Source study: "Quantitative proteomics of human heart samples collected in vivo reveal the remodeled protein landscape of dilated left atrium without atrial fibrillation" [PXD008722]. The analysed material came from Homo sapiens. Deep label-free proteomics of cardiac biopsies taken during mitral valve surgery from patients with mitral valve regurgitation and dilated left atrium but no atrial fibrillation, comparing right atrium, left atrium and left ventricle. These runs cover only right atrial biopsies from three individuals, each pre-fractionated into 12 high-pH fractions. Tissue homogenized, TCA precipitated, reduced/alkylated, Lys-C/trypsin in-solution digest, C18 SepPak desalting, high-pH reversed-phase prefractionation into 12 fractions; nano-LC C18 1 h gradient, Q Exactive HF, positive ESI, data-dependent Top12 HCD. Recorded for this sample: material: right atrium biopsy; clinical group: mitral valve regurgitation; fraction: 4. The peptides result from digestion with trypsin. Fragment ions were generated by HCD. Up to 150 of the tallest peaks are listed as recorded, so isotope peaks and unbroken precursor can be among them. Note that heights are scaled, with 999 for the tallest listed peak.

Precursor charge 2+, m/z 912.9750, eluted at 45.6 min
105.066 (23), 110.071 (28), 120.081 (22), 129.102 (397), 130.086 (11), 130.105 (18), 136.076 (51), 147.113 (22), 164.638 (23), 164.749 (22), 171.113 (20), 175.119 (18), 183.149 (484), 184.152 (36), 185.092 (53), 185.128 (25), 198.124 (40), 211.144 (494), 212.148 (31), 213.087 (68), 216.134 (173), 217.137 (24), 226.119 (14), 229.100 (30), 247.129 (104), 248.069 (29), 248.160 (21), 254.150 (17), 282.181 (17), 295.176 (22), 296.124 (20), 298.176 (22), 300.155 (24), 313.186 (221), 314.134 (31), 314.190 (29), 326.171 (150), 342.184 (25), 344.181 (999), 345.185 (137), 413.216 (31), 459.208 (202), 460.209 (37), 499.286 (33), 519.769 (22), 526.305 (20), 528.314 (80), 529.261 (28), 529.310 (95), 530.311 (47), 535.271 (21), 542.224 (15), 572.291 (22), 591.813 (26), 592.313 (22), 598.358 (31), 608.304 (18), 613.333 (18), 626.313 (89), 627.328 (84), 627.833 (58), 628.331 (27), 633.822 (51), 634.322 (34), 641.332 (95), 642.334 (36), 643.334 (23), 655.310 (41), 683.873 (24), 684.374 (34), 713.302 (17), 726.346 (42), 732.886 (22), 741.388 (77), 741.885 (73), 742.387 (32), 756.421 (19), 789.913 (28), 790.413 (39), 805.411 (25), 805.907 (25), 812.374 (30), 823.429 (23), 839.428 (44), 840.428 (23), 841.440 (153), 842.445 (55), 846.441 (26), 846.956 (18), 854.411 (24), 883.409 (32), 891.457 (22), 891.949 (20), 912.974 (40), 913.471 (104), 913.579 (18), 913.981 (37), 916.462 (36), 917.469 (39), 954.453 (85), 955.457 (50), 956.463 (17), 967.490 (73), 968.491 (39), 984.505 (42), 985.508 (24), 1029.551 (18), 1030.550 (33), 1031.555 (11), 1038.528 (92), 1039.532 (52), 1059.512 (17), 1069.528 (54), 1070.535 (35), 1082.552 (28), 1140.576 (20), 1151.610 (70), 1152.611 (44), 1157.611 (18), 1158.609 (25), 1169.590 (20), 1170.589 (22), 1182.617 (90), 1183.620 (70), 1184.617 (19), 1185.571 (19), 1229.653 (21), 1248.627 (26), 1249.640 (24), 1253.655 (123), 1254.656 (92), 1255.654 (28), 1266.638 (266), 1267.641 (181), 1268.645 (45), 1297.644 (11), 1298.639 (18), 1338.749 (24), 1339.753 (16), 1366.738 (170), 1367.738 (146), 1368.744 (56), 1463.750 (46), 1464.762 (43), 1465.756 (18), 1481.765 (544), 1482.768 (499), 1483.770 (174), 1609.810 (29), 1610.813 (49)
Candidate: SKPSKPSEPMLALDPID (confidence 0.99)
Mods: none; Error: +0.8 ppm; Bond coverage: 10 of 16; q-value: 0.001; Protein's organism: Homo sapiens; Specificity: one end was not made by the enzyme
Matched peaks:
247.129 → y2
344.181 → y3
459.208 → y4
572.291 → y5
984.505 → y9
1297.644 → y12
1609.810 → y15
805.411 → y15++
216.134 → b2
313.186 → b3
528.314 → b5
841.440 → b8
1069.528 → b10
535.271 → b10++
1182.617 → b11
591.813 → b11++
1253.655 → b12
627.328 → b12++
1366.738 → b13
683.873 → b13++
1481.765 → b14
741.388 → b14++
789.913 → b15++
326.171 → y3-H2O
198.124 → b2-H2O
295.176 → b3-H2O
823.429 → b8-H2O
1463.750 → b14-H2O
1338.749 → a13
912.974 → p++
183.149 → PI-CO internal
185.092 → PS internal
185.128 → LA internal
211.144 → PI internal
213.087 → DP internal
229.100 → PM internal
296.124 → PSE-H2O internal
300.155 → ALD internal
314.134 → PSE internal
342.184 → PML internal
526.305 → PMLAL internal
542.224 → PSEPM internal
626.313 → PSKPSE internal
641.332 → PMLALD internal
655.310 → PSEPML internal
184.152 → PI-CO internal iso1
212.148 → PI internal iso1
217.137 → b2 iso1
314.190 → b3 iso1
345.185 → y3 iso1
460.209 → y4 iso1
592.313 → b11++ iso1
627.833 → b12++ iso1
628.331 → b12++ iso2
642.334 → PMLALD internal iso1
643.334 → PMLALD internal iso2
684.374 → b13++ iso1
741.885 → b14++ iso1
742.387 → b14++ iso2
790.413 → b15++ iso1
805.907 → y15++ iso1
842.445 → b8 iso1
985.508 → y9 iso1
1070.535 → b10 iso1
1183.620 → b11 iso1
1184.617 → b11 iso2
1254.656 → b12 iso1
1255.654 → b12 iso2
1339.753 → a13 iso1
1367.738 → b13 iso1
1368.744 → b13 iso2
1464.762 → b14-H2O iso1
1465.756 → b14-H2O iso2
1482.768 → b14 iso1
1483.770 → b14 iso2
1610.813 → y15 iso1